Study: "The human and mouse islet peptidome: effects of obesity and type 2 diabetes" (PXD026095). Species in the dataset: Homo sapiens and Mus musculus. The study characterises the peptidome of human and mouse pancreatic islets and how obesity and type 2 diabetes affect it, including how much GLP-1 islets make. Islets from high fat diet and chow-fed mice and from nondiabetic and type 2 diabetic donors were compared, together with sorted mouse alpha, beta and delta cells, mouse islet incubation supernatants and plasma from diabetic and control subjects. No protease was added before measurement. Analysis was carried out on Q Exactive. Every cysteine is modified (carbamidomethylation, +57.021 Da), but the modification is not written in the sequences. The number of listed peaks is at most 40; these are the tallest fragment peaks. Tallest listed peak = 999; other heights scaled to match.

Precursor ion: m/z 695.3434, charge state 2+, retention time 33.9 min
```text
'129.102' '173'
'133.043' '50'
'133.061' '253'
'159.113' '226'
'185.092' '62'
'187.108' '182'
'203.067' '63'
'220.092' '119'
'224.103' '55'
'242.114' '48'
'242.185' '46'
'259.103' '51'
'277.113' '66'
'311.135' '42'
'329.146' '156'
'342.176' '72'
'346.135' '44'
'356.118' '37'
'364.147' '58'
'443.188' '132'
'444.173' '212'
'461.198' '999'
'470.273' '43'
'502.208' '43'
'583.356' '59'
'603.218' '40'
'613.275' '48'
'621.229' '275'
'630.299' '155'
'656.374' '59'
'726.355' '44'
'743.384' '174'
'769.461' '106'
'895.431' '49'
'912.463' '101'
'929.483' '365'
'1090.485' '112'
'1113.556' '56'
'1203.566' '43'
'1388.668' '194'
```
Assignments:
y5: 461.198
b8: 929.483
y6: 621.229
y1: 133.061
a2: 159.113
y5-NH3: 444.173
b2: 187.108
int PSGS: 329.146
y5-H2O: 443.188
y2: 220.092
y10: 1090.485
b7: 769.461
b8-NH3: 912.463
int NNL: 342.176
y3: 277.113
y2-NH3: 203.067
int PS: 185.092
b6: 656.374
y4: 364.147
b10: 1113.556
int PSG-H2O: 224.103
y3-H2O: 259.103
Imm-C(cam): 133.043
int PSG: 242.114
int LK: 242.185
y4-H2O: 346.135
y11: 1203.566
int NNLC: 502.208
int LKNN: 470.273
y6-H2O: 603.218
Matches:
* SVLKNNLCPSGSN - 0.99
Molecular formula: C56H96N18O21S
Mass error: +0.3 ppm
Cleavages seen: 9 of 12
Protein: CD81 antigen (CD81, P60033)
Location: 168-180
Protein's organism: Homo sapiens
Measured neutral mass: 1388.672 Da
Residues the ladder does not order: S1-V2, K4-N6